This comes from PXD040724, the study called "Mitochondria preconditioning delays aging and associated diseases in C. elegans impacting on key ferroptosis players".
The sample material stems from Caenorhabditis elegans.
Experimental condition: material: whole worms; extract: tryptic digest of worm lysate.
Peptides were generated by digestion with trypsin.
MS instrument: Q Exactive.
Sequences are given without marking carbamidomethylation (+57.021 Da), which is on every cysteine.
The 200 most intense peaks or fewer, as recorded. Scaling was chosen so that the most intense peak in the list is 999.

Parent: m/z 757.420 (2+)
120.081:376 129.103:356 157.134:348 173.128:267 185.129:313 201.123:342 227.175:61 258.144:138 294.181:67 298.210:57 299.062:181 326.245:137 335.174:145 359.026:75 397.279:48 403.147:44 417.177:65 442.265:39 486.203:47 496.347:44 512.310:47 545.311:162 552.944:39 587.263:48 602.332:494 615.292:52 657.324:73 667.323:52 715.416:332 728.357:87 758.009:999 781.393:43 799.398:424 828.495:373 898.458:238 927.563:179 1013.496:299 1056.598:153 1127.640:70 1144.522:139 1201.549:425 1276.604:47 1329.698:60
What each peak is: 335.174 y3 +GMK, 545.311 y5 +PL, 602.332 y6 +G, 715.416 y7 +L, 828.495 y8 +L, 927.563 y9 +V, 1056.598 y10 +E, 1127.640 y11 +A, 1329.698 y13 +DS, 185.129 b2 +AL, 587.263 b6, 129.103 y1-H2O, 781.393 b8-H2O, 157.134 a2
Peptide: ALDSAEVLLGPLGMK [0.99]
Modifications: none
Intensity explained: 39%
Bond coverage: 9 of 14
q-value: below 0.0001
Observed mass: 1512.825 Da
Further peaks fit a co-eluting peptide: ISIGMDVAASEFFK, 2+, precursor 757.88. Ions: 201.123 b2, 294.181 y2, 657.324 y5, 728.357 y6, 799.398 y7, 898.458 y8, 1144.522 y10, 1201.549 y11